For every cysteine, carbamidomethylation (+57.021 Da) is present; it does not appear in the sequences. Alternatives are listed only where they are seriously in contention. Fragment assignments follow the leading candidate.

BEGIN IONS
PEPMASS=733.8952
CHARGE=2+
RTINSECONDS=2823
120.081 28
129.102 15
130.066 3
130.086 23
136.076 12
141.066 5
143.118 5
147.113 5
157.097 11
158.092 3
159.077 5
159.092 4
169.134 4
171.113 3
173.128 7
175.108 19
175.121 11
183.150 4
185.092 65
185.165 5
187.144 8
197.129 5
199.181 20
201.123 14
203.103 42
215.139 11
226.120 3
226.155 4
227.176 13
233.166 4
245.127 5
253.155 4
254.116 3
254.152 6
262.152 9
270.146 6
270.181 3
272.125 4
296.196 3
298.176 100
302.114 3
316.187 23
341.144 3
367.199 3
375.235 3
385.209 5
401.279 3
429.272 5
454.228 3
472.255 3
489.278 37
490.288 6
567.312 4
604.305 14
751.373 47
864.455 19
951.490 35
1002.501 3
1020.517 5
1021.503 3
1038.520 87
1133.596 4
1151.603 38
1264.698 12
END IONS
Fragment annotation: y1 +R 175.12, y2 +S 262.15, y3 +L 375.24, y4 +N 489.28, y5 +D 604.31, y6 +F 751.37, y7 +I 864.46, y8 +S 951.49, y9 +S 1038.52, y10 +L 1151.60, y11 +L 1264.70, b2 +TT 203.10, b3 +L 316.19, b4 +L 429.27, y1-NH3 158.09, y2-NH3 245.13, y4-NH3 472.26, y9-H2O 1020.52, y9-NH3 1021.50, y10-H2O 1133.60, b2-H2O 185.09, b3-H2O 298.18, a2 175.11, a4 401.28, internal LS-CO 173.13, internal TL-CO 187.14, internal TL-H2O 197.13, internal LL-CO 199.18, internal LS 201.12, internal TL 215.14, internal LL 227.18, immonium F 120.08
Peptide matches:
- TTLLSSIFDNLSR [99%]
Modified residues: none
Molecular formula: C64H107N17O22
Calculated mass: 1465.7777 Da
Intensity explained: 80%
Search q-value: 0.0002
Observed mass: 1465.776 Da

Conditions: Proteins were proteolysed with trypsin. How were the spectra acquired? On Q Exactive HF, using HCD.